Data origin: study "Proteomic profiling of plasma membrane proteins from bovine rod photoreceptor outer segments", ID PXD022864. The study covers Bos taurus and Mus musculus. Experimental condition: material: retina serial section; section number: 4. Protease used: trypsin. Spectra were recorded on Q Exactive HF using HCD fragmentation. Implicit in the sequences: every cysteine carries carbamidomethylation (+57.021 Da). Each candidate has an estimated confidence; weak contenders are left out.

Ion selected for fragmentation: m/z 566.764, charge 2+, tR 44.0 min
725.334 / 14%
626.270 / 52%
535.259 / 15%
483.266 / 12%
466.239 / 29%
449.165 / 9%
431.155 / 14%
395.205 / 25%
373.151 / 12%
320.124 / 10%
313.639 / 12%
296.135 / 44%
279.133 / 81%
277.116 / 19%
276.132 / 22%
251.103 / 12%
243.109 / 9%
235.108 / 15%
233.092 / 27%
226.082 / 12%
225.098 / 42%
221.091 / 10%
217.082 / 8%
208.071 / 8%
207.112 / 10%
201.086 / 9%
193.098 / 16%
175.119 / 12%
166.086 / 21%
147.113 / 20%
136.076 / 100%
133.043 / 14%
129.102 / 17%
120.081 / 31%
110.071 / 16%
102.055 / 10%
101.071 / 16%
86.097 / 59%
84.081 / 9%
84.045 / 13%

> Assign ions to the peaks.
166.086: y1 +F
225.098: b2 +SH
296.135: b3 +A
395.205: b4 +V
466.239: b5 +A
626.270: b6 +C
313.639: b6(2+)
725.334: b7 +V
276.132: y2-H2O
277.116: y2-NH3
84.045: Imm-Q-NH3
101.071: Imm-Q
110.071: Imm-H
120.081: Imm-F
133.043: Imm-C(cam)

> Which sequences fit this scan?
1. SHAVACVNQF	0.99